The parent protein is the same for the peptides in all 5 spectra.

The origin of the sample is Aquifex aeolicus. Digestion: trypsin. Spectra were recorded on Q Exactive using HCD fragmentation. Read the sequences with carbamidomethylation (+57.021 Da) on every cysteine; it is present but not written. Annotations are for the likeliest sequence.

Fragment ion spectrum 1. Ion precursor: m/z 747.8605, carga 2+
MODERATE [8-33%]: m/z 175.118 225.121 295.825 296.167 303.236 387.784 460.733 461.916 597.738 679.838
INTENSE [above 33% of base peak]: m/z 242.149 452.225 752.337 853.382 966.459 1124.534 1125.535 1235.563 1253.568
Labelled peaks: 175.12: y1 +R, 452.23: y3 +YN, 752.34: y6 +GQD, 853.38: y7 +T, 966.46: y8 +I, 1124.53: y10 +GT, 1253.57: y11 +E, 242.15: b2 +LQ, 1235.56: y11-H2O, 225.12: b2-NH3, 1125.54: y10+i
Match: LQEGTITGQDYNR
Probability: 0.99
Lower-ranked matches: none found

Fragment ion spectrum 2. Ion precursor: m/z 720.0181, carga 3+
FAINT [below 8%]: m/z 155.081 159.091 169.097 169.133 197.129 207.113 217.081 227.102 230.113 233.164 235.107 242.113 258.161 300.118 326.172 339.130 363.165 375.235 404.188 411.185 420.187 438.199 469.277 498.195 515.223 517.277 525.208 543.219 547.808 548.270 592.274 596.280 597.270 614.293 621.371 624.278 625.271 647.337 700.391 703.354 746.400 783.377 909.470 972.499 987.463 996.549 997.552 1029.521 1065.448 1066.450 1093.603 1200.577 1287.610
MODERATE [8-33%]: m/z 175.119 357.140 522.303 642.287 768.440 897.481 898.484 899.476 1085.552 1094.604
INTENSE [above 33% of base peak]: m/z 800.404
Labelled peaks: 175.12: y1 +R, 375.24: y3 +SI, 522.30: y4 +F, 621.37: y5 +V, 768.44: y6 +F, 897.48: y7 +E, 996.55: y8 +V, 1093.60: y9 +P, 235.11: b2 +AY, 363.17: b3 +Q, 592.27: b5 +TQ, 1065.45: b9, 207.11: a2, 898.48: y7+i, 997.55: y8+i, 1066.45: b9+i
Match: AYQTQQSEEPVEFVFSIR
Probability: 0.99
Lower-ranked matches: none found

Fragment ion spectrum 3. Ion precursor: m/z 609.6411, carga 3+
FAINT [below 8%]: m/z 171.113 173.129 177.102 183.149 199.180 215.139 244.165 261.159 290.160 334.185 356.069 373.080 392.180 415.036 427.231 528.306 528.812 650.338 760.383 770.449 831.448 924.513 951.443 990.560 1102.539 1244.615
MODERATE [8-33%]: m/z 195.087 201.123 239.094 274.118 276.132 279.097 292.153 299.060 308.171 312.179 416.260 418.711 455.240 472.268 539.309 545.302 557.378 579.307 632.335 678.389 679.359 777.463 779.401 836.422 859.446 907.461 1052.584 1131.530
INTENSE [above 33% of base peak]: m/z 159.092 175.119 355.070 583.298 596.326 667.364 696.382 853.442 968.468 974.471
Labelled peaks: 175.12: y1 +R, 312.18: y2 +H, 539.31: y4 +NL, 596.33: y5 +G, 667.36: y6 +A, 334.19: y6²⁺, 853.44: y7 +W, 968.47: y8 +D, 1131.53: y9 +Y, 1244.62: y10 +L, 195.09: b2 +HG, 308.17: b3 +I, 455.24: b4 +F, 583.30: b5 +Q, 292.15: b5²⁺, 696.38: b6 +L, 859.45: b7 +Y, 974.47: b8 +D, 650.34: y6-NH3, 836.42: y7-NH3, 418.71: y7-NH3²⁺, 951.44: y8-NH3, 290.16: b3-H2O, 679.36: b6-NH3, 831.45: a7, 171.11: int(GI), 261.16: int(IF), 276.13: int(FQ), 279.10: int(YD), 392.18: int(LYD), 159.09: W immonium
Match: HGIFQLYDWAGNLHR
Probability: 0.99
Lower-ranked matches: none found

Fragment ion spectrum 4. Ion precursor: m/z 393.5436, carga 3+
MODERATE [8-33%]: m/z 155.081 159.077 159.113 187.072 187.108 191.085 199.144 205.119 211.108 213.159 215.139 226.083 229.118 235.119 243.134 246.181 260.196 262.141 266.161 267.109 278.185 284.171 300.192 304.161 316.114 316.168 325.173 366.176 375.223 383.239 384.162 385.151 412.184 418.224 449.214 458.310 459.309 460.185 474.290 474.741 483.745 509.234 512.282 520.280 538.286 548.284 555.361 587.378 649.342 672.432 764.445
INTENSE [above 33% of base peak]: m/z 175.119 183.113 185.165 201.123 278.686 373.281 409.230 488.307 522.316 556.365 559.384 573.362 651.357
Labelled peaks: 175.12: y1 +R, 409.23: y3 +PH, 205.12: y3²⁺, 522.32: y4 +L, 651.36: y5 +E, 764.45: y6 +L, 229.12: b2 +VE, 211.11: b2-H2O, 201.12: a2, 316.11: int(EGE)
Match: VEGELELPHR
Probability: 0.99
Lower-ranked matches: none found

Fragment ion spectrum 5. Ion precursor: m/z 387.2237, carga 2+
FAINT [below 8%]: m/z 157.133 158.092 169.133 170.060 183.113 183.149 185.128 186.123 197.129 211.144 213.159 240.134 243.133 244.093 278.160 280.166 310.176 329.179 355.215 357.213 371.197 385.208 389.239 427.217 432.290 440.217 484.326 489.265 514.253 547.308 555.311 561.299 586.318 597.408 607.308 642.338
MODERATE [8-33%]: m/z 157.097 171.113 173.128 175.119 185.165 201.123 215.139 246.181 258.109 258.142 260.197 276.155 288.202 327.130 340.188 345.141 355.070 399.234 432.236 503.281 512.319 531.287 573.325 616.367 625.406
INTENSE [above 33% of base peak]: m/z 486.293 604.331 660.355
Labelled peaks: 276.16: y2 +EK, 389.24: y3 +L, 486.29: y4 +P, 573.33: y5 +S, 660.36: y6 +S, 201.12: b2 +IS, 385.21: b4 +SP, 258.14: y2-H2O, 555.31: y5-H2O, 278.16: y5-H2O²⁺, 183.11: b2-H2O, 173.13: a2, 357.21: a4, 340.19: int(PLE), 427.22: int(SPLE)
Match: ISSPLEK
Probability: 0.99
Lower-ranked matches: none found

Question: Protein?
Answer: ATPase dynein-related AAA domain-containing protein (aq_2011, O67811).

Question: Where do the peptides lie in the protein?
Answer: HGIFQLYDWAGNLHR (64-78), VEGELELPHR (249-258), LQEGTITGQDYNR (417-429), AYQTQQSEEPVEFVFSIR (876-893), ISSPLEK (920-926).

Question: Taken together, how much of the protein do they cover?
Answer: The coverage comes to 63 of 938 residues, or 7%.